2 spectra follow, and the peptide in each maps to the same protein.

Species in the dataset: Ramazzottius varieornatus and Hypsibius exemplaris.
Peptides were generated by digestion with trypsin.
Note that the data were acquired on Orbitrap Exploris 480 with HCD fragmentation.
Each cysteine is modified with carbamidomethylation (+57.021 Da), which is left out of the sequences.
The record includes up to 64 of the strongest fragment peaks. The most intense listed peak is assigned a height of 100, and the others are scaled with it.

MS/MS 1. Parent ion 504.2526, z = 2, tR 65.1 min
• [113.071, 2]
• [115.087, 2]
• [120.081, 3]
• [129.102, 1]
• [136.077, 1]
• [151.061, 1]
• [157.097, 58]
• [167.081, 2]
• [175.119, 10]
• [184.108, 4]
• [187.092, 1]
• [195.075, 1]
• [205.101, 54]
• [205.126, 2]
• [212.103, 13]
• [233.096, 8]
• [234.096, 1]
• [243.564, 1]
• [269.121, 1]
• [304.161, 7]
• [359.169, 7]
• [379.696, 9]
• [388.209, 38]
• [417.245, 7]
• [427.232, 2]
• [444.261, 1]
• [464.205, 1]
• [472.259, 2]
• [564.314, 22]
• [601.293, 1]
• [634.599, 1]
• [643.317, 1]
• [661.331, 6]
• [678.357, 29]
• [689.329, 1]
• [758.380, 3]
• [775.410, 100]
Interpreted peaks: imm(F) at 120.08, y1 at 175.12, internal-PN-CO at 184.11, a2 at 205.10, internal-PN at 212.10, b2 at 233.10, y2 at 304.16, internal-PNF at 359.17, y6-NH3^2 at 379.70, y6^2 at 388.21, y3 at 417.25, internal-PNFI at 472.26, y4 at 564.31, y5-NH3 at 661.33, y5 at 678.36, y6-NH3 at 758.38, y6 at 775.41
Likeliest peptide: TMPNFIER
Reliability: 99%
Runners-up: n/a

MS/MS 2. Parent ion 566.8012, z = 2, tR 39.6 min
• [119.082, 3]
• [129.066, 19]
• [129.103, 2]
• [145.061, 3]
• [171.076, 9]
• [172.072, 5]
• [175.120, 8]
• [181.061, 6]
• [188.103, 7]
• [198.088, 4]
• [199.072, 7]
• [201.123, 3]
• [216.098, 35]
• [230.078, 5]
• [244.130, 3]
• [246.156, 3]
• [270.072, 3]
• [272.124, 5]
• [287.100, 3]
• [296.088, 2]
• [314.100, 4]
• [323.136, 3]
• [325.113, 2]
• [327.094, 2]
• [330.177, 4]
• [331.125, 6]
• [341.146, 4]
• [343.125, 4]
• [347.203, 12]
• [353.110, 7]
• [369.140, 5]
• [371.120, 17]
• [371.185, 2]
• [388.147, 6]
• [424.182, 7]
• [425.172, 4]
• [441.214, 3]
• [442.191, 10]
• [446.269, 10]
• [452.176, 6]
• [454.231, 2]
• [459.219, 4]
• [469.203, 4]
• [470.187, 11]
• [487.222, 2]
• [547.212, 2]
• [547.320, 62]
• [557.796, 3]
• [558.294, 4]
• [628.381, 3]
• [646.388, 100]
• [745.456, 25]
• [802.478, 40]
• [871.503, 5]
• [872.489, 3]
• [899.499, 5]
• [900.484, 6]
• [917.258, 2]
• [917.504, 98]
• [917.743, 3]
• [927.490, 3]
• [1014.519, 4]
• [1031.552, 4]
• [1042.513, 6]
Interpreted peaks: y1 at 175.12, a2 at 188.10, b2-H2O at 198.09, b2-NH3 at 199.07, internal-VT at 201.12, b2 at 216.10, internal-ND at 230.08, y2 at 246.16, internal-DGV at 272.12, internal-NDG at 287.10, b3-NH3 at 314.10, y3-NH3 at 330.18, b3 at 331.13, y3 at 347.20, b4-NH3 at 371.12, b4 at 388.15, y4 at 446.27, b5-H2O at 469.20, b5-NH3 at 470.19, y5 at 547.32, parent-H2O^2 at 557.80, parent-NH3^2 at 558.29, y6-H2O at 628.38, y6 at 646.39, y7 at 745.46, y8 at 802.48, y9-H2O at 899.50, y9-NH3 at 900.48, y9 at 917.50, y10-NH3 at 1014.52, y10 at 1031.55
Likeliest peptide: TNDGVVTVTAR
Reliability: 99%
Runners-up: n/a

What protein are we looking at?
HSP20-1 (RvY_01018-1, A0A1D1UF75, Ramazzottius varieornatus).

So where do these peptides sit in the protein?
TMPNFIER (79-86), TNDGVVTVTAR (110-120).

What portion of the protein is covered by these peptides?
Coverage = 19/192 residues = 10%.